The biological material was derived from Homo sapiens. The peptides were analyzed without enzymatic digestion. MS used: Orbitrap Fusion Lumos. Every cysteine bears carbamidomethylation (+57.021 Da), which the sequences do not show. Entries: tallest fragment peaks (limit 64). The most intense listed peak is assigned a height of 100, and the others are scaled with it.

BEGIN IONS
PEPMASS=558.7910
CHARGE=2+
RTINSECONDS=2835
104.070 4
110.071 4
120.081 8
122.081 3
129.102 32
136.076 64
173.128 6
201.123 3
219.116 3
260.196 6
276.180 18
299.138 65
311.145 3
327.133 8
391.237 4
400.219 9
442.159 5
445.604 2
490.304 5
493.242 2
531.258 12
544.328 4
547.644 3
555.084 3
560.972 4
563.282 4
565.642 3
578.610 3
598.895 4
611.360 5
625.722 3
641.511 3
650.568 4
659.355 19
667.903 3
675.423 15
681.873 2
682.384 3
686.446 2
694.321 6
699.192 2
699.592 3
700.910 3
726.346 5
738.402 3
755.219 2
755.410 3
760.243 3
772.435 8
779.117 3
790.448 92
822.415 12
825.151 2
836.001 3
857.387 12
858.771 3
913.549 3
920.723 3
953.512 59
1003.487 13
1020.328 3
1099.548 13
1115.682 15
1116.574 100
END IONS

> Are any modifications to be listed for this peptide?
No, none.

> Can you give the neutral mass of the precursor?
In daltons, 1115.567, from (m/z − 1.00728) × 2.

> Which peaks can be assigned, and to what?
1116.574 = precursor | 790.448 = y7 | 299.138 = a2 | 136.076 = imm(Y) | 953.512 = y8 | 675.423 = y6 | 857.387 = b7 | 400.219 = internal DGKV | 327.133 = b2 | 772.435 = y7-H2O | 260.196 = y2 | 490.304 = y4 | 726.346 = b6 | 442.159 = b3 | 391.237 = y3 | 493.242 = b8++

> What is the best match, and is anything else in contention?
YYDGKVMKL
ID confidence: 0.99
Competing matches: none in contention